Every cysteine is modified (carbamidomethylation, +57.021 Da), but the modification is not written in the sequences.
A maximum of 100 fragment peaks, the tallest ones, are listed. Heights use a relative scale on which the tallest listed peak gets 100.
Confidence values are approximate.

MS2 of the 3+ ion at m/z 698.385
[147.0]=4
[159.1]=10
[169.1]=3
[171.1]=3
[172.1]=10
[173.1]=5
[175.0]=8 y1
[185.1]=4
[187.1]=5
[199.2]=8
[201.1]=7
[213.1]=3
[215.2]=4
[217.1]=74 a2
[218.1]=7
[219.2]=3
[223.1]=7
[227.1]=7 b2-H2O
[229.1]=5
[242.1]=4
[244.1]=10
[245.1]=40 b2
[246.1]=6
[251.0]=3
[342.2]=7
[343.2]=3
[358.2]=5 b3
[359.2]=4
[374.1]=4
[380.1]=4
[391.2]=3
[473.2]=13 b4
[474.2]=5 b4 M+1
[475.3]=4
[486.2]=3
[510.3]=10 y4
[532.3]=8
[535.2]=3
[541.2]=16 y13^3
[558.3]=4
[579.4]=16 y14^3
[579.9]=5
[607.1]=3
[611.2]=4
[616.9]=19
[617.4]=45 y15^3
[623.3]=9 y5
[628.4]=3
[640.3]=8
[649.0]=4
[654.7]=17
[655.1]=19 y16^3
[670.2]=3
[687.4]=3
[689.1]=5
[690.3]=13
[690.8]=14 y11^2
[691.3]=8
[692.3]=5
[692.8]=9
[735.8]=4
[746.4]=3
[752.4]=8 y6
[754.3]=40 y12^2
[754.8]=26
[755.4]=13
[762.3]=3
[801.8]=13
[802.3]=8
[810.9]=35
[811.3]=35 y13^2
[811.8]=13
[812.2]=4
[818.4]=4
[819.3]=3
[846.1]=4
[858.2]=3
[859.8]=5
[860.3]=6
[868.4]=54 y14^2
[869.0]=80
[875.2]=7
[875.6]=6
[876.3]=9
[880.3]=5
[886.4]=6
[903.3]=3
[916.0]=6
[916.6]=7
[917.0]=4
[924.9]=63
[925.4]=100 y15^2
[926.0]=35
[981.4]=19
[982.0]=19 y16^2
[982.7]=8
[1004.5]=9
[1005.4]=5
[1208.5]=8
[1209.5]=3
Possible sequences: {"MLLDIKTRLEQEIATYR": 0.99}
Mods: none
Bond coverage: 10 of 16
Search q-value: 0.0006
Neutral mass: 2092.133 Da
Stretches of unproven order: T7-Q11, A14-Y16

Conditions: The sample under study is from Homo sapiens. The sample: material: cervical cytology cells (ThinPrep liquid-based sample); method: Orbitrap Fusion Lumos, DDA. Proteolysis: trypsin. Fragment masses are of low resolution, good to about 0.5 m/z.